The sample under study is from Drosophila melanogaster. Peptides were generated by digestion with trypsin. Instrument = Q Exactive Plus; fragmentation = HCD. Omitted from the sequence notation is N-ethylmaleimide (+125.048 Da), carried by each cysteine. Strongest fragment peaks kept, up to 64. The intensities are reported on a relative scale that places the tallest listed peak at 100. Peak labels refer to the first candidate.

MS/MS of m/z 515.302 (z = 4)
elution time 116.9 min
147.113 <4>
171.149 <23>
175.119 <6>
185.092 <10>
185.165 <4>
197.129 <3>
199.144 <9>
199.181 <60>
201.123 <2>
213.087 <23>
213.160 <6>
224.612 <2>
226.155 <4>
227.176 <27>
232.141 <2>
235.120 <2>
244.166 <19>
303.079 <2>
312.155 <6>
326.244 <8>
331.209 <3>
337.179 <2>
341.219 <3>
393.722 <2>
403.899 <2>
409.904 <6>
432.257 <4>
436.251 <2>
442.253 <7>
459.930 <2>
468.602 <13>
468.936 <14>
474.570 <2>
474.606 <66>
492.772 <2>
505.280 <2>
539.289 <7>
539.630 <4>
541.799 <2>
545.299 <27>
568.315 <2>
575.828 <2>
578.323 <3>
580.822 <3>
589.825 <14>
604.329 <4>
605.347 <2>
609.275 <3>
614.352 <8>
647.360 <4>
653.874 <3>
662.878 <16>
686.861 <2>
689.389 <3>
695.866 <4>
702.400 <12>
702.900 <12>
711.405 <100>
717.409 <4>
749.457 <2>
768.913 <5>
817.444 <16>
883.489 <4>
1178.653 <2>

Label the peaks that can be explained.
147.113	y1
244.166	y2
749.457	y7
614.352	y11++
409.904	y11+++
662.878	y12++
442.253	y12+++
711.405	y13++
474.606	y13+++
768.913	y14++
817.444	y15++
545.299	y15+++
578.323	y16+++
227.176	b2
326.244	b3
226.155	y2-H2O
605.347	y11-H2O++
653.874	y12-H2O++
702.400	y13-H2O++
568.315	b11-H2O++
199.181	a2
171.149	int(VV-CO)
185.092	int(PD-CO)
185.165	int(IV-CO)
197.129	int(VP)
199.144	int(VV)
213.087	int(PD)
213.160	int(IV)
235.120	int(PH)
312.155	int(VPD)
702.900	y13-H2O++ 13C

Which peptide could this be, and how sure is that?
LIVVPDPPHANRPLPPTPK - 99%

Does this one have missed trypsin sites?
No missed sites.

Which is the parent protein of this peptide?
non-specific serine/threonine protein kinase (msn, Q9W002), residues 461 to 479 (not unique: other genes encoding it, 1).

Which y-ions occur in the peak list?
y1, y2, y7, y11, y12, y13, y14, y15 and y16.

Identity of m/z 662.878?
mz=662.878; ion=y12++; description=the last 12 residues (PHANRPLPPTPK), charge 2+